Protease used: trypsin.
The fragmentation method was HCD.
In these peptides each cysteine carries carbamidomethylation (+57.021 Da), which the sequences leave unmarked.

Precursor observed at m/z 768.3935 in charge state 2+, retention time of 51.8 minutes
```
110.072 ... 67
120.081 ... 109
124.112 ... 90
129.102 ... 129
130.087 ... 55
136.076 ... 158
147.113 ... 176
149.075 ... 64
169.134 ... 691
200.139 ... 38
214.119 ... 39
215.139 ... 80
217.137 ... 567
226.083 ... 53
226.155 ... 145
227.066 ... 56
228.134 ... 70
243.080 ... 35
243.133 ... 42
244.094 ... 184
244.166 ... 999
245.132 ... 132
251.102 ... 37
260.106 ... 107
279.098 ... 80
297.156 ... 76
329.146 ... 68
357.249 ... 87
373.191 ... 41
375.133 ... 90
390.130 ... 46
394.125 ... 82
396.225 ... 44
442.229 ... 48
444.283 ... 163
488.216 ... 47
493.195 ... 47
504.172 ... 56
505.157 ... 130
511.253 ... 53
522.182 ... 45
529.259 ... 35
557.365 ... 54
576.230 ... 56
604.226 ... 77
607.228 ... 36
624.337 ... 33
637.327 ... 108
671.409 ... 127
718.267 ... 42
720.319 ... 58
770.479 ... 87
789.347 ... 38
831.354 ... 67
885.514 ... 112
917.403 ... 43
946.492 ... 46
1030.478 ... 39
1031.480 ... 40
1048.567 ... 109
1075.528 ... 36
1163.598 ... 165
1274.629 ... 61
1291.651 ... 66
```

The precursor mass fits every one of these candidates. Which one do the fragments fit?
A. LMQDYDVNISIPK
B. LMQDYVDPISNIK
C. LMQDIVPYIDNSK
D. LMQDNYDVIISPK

Option A: LMQDYDVNISIPK. Matched b and y ion counts: 13 for A, 10 for B, 7 for C and 10 for D.

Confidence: 99%
Marked peaks:
  129.10 y1-H2O
  130.09 y1-NH3
  136.08 Y immonium
  147.11 y1
  200.14 int. NI-CO
  214.12 int. VN
  217.14 a2
  226.16 y2-H2O
  228.13 int. NI
  244.09 int. QD
  244.17 y2
  245.13 b2
  251.10 int. DY-CO
  260.11 int. MQ
  279.10 int. DY
  329.15 int. DVN
  357.25 y3
  373.19 b3
  375.13 int. MQD
  394.13 int. DYD
  442.23 int. DVNI
  444.28 y4
  488.22 b4
  493.20 int. DYDV
  522.18 int. QDYD
  557.37 y5
  637.33 y11-H2O++
  671.41 y6
  770.48 y7
  1048.57 y9
  1163.60 y10
  1291.65 y11